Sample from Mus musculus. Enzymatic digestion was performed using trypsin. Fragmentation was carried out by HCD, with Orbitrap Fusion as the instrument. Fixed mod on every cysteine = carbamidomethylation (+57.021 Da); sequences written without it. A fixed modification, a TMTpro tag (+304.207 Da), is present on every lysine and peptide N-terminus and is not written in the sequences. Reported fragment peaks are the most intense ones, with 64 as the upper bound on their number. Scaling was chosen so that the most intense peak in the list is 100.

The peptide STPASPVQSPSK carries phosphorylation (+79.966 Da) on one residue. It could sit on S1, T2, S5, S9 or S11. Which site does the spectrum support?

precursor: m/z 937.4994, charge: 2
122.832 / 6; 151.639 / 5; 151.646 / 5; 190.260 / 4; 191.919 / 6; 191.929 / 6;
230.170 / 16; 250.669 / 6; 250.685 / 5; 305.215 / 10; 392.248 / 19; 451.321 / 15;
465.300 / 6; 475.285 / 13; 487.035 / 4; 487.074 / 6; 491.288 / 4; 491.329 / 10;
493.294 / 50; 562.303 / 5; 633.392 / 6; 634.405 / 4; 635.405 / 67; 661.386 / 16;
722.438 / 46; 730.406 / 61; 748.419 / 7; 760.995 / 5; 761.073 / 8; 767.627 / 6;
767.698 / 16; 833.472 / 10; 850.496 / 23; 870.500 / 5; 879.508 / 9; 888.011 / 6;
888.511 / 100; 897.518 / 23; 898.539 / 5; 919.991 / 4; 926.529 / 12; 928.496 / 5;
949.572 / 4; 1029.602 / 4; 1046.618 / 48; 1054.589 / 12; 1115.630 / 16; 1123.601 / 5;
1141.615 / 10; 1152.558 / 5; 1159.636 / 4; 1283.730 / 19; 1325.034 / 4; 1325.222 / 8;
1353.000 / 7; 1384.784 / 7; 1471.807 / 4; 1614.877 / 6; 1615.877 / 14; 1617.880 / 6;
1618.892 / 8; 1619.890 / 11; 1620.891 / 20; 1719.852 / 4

Agreement with b2 at 493.294 and b4 at 661.386 is found for S5 but not for T2. A modification at S5 accounts for b1 at 392.248, b2 at 493.294 and b4 at 661.386, whereas one at S1 does not. Modification at S5 explains y4 at 722.438, y5 at 850.496 and y7 at 1046.618; modification at S9 does not. The modified residue is S5: STPAS(ph)PVQSPSK.

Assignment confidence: 99%
What each peak is: y1 = 451.321, y3 = 635.405, y4 = 722.438, y5 = 850.496, y6 = 949.572, y6²⁺ = 475.285, y7 = 1046.618, b1 = 392.248, b2 = 493.294, b4 = 661.386, b8 = 1152.558, y5-NH3 = 833.472, y7-NH3 = 1029.602, y8-H3PO4 = 1115.630, y10-H3PO4 = 1283.730, y11-H3PO4 = 1384.784, b5-H3PO4 = 730.406, b7-H3PO4 = 926.529, b8-H3PO4 = 1054.589, b9-H3PO4 = 1141.615, a2 = 465.300, a4 = 633.392, p-H3PO4²⁺ = 888.511, p-H2O²⁺ = 928.496, whole tag = 305.215